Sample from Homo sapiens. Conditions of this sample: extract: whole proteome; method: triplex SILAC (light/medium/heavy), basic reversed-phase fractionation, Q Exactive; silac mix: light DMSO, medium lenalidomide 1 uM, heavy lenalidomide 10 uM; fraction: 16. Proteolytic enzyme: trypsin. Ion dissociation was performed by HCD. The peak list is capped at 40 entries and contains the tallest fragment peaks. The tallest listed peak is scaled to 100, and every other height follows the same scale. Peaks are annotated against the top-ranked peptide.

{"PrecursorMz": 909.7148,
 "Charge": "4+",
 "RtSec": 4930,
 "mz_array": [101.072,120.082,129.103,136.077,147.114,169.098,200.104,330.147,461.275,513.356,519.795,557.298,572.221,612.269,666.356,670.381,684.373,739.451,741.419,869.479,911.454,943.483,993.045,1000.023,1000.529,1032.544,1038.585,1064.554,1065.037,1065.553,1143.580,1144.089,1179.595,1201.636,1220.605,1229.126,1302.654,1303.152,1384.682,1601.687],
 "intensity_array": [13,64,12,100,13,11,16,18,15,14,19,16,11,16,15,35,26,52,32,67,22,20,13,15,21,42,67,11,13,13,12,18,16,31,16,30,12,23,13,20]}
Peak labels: 101.072 = Q immonium, 120.082 = F immonium, 129.103 = y1-H2O+, 136.077 = Y immonium, 147.114 = y1+, 169.098 = internal PA, 200.104 = internal AQ, 513.356 = y4+, 519.795 = y9++, 557.298 = b5+, 670.381 = b6+, 739.451 = y6+, 741.419 = b7+, 869.479 = b8+, 911.454 = b17++, 943.483 = y16++, 1000.023 = y17++, 1000.529 = y17++ iso1, 1032.544 = b9+, 1038.585 = y9+, 1064.554 = y18++, 1143.580 = y20++, 1144.089 = y20++ iso1, 1201.636 = y10+, 1220.605 = y22-NH3++, 1229.126 = y22++, 1302.654 = y23++, 1303.152 = y23++ iso1
Candidate: KLDEALAQYFGNGTELAQQEDIYPAMPEPIRK
Estimated probability: 0.99
Mods: none
Elemental formula: C162H251N41O52S
Error: +8.9 ppm
Source protein: DNA topoisomerase 3-alpha (TOP3A, Q13472)
Residues: 626-657
Protein's organism: Homo sapiens
Measured neutral mass: 3634.830 Da